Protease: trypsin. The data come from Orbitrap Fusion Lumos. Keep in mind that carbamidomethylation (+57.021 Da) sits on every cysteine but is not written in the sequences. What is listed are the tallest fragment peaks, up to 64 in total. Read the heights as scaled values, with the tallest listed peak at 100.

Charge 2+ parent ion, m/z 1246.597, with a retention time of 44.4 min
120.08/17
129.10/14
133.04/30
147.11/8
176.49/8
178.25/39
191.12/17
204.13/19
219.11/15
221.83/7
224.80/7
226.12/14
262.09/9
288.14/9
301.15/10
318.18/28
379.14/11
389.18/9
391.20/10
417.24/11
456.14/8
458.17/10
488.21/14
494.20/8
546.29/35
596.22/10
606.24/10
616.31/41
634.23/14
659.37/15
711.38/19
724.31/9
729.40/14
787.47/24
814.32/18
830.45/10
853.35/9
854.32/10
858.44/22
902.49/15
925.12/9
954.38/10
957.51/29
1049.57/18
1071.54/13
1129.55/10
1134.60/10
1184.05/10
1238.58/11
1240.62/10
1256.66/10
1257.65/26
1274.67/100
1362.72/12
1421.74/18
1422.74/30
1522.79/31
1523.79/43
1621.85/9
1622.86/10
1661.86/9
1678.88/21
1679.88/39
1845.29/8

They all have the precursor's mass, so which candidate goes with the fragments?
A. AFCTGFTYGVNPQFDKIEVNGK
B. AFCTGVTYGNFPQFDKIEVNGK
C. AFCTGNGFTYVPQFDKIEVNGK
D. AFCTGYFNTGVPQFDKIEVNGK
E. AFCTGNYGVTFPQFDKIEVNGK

AFCTGNYGVTFPQFDKIEVNGK, option E.

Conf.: firm, 99%
Peak identities: immonium F = 120.08, y_1-H2O = 129.10, immonium C(cam) = 133.04, y_1 = 147.11, a_2 = 191.12, y_2 = 204.13, b_2 = 219.11, internal PQ = 226.12, internal CT = 262.09, y_3-NH3 = 301.15, y_3 = 318.18, b_3 = 379.14, internal FDK = 391.20, y_4 = 417.24, internal PQFD = 488.21, y_5 = 546.29, internal PQFDK = 616.31, b_6-NH3 = 634.23, y_6 = 659.37, y_12^2 = 711.38, internal PQFDKI = 729.40, y_7 = 787.47, b_7 = 814.32, b_8-NH3 = 854.32, y_8 = 902.49, y_9 = 1049.57, y_11-H2O = 1256.66, y_11-NH3 = 1257.65, y_11 = 1274.67, y_12 = 1421.74, y_12 iso1 = 1422.74, y_13 = 1522.79, y_13 iso1 = 1523.79, y_14 = 1621.85, y_14 iso1 = 1622.86, y_15-NH3 = 1661.86, y_15 = 1678.88, y_15 iso1 = 1679.88